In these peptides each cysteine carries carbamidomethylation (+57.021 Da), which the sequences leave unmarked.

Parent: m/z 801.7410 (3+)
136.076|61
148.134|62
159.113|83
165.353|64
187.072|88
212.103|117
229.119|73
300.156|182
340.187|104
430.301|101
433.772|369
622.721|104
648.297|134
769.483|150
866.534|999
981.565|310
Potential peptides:
1) DALANYPNFTSVEDPPEIVLAK: probable
Calculated mass: 2402.2006 Da
Error: +0.3 ppm
Bonds covered: 7 of 21
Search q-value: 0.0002
Protein: Nebulin (Neb, A0A571BF58)
Taxon: Mus musculus
Order taken from the database: D1-A2, A4-Y6, P7-E13, P16-I18, V19-K22
Marked peaks: 136.08 imm Y; 187.07 b2; 212.10 internal-PN; 229.12 internal-VE; 300.16 b3; 340.19 internal-PEI; 430.30 y4; 433.77 y8++; 648.30 b6; 769.48 y7; 866.53 y8; 981.57 y9

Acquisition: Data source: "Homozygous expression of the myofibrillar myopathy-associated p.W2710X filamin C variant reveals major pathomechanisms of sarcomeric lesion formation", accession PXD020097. Sampled organism(s): Mus musculus. Sample conditions: material: soleus muscle fiber sarcoplasm, laser-microdissected; extract: tryptic digest. The digesting enzyme was trypsin. Analysis was carried out on Q Exactive.